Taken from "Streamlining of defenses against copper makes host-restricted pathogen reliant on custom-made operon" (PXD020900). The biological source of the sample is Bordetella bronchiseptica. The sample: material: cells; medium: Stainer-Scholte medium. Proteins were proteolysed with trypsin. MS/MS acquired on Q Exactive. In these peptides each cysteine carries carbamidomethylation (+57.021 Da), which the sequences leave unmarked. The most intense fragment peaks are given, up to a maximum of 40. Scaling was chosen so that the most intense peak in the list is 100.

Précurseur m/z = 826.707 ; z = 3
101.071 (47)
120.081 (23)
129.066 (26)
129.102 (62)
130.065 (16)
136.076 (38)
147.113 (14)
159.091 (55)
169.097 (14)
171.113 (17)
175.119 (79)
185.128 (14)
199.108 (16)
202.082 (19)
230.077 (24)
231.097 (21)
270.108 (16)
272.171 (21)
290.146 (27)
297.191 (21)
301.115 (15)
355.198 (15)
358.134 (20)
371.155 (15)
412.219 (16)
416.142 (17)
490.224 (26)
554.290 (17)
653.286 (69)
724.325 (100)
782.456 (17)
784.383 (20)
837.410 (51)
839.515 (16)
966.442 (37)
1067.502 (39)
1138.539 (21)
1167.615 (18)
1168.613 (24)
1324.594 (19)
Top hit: GANDADWQPAKDAATELAYAEDR, secure
PTMs: none
Molecular formula: C105H156N30O40
Calculated mass: 2477.1095 Da
Explained intensity: 73%
Protein: Linocin-M18 (lin, A0ABR4RFD5)
Protein positions: 95-117
Taxon: Bordetella bronchiseptica
Neutral mass: 2477.099 Da
Order not fixed by the main ion series: G1-A2, N3-D4, A5-K11, D12-A13, A20-E21
Annotated peaks:
101.071 (47) a2
120.081 (23) none
129.066 (26) b2
129.102 (62) none
130.065 (16) none
136.076 (38) Imm-Y
147.113 (14) none
159.091 (55) Imm-W
169.097 (14) internal PA
171.113 (17) none
175.119 (79) y1
185.128 (14) internal LA
199.108 (16) none
202.082 (19) internal ND-CO
230.077 (24) internal ND
231.097 (21) internal TE
270.108 (16) none
272.171 (21) none
290.146 (27) y2
297.191 (21) internal PAK
301.115 (15) internal AND
355.198 (15) none
358.134 (20) b4
371.155 (15) none
412.219 (16) internal PAKD
416.142 (17) internal NDAD
490.224 (26) y4
554.290 (17) internal PAKDAA
653.286 (69) y5
724.325 (100) y6
782.456 (17) none
784.383 (20) none
837.410 (51) y7
839.515 (16) none
966.442 (37) y8
1067.502 (39) y9
1138.539 (21) y10
1167.615 (18) none
1168.613 (24) none
1324.594 (19) y12